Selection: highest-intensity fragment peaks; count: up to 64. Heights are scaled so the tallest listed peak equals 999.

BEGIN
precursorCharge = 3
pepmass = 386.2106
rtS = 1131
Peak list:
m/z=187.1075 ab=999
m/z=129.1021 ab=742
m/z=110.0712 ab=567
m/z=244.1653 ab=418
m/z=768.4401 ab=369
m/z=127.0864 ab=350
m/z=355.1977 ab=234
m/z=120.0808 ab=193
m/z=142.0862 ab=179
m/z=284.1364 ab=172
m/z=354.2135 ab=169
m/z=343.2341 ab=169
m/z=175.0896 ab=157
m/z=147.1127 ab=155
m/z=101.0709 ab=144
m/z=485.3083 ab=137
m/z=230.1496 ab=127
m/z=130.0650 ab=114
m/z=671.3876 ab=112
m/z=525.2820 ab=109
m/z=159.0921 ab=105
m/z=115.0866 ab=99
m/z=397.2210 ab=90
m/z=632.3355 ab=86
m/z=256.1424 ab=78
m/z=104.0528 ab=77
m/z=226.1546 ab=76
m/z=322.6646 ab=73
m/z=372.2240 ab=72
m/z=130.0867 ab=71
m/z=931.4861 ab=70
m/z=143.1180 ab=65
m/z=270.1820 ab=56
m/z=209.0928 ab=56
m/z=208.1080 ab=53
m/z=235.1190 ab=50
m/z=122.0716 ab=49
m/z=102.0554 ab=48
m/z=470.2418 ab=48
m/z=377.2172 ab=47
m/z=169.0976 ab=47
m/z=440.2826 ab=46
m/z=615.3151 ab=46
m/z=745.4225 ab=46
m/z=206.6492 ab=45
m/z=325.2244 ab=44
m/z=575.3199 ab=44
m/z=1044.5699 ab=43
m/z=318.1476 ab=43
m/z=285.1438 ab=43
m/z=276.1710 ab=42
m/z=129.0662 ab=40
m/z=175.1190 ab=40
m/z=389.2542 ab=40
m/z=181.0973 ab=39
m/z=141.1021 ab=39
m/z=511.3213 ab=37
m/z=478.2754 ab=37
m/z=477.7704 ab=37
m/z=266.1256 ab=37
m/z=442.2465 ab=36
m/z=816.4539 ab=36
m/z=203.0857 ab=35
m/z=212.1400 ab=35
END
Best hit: AMK(+58.01)PWIQPK
Match confidence: 75%
Not ruled out: something unlisted (25%)
Fragment ions:
  101.0709 immonium Q
  104.0528 immonium M
  129.1021 y1-H2O
  130.0867 y1-NH3
  147.1127 y1
  159.0921 immonium W
  175.0896 a2
  203.0857 b2
  226.1546 y2-H2O
  244.1653 y2
  354.2135 y3-H2O
  355.1977 y3-NH3
  372.2240 y3
  397.2210 internal PWI
  470.2418 internal K(+58.01)PW
  477.7704 y7^2
  478.2754 y7^2 M+1
  485.3083 y4
  525.2820 internal PWIQ
  671.3876 y5
  768.4401 y6

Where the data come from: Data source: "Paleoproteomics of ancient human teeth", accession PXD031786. organism=Homo sapiens. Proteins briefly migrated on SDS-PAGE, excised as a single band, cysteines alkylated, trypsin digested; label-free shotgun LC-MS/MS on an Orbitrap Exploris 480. The sample: material: ancient tooth. Peptides were produced with trypsin as the protease. The peptides were measured on Orbitrap Exploris 480.